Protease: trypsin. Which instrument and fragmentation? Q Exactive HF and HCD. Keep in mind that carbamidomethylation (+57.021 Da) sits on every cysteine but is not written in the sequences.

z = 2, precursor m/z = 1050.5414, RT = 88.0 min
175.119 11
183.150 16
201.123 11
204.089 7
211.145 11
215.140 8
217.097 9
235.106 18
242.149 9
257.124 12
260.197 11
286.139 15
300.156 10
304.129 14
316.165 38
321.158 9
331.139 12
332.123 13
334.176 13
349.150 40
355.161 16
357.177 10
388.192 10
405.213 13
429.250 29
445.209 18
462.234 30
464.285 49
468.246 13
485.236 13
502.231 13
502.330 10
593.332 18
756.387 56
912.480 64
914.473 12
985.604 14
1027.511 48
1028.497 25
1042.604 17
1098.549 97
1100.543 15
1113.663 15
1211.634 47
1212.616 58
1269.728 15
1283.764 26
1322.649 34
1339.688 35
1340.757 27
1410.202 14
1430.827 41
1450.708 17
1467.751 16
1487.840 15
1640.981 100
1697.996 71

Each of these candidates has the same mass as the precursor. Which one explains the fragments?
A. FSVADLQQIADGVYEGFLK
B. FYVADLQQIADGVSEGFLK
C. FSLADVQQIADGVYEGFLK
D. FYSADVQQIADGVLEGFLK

Selected: A, FSVADLQQIADGVYEGFLK. Ion types: b and y; matched: 13 for A, 3 for B, 11 for C and 3 for D.

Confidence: firm, 99%
Assignments:
217.10 → b(2)-H2O
235.11 → b(2)
242.15 → internal-LQ
257.12 → internal-QQ
260.20 → y(2)
286.14 → internal-VAD
300.16 → internal-ADL
316.17 → b(3)-H2O
334.18 → b(3)
357.18 → internal-DLQ
405.21 → b(4)
464.29 → y(4)
485.24 → internal-DLQQ
502.23 → b(5)-H2O
593.33 → y(5)
756.39 → y(6)
912.48 → y(8)
1027.51 → y(9)
1098.55 → y(10)
1211.63 → y(11)
1322.65 → y(12)-NH3
1339.69 → y(12)
1450.71 → y(13)-NH3
1467.75 → y(13)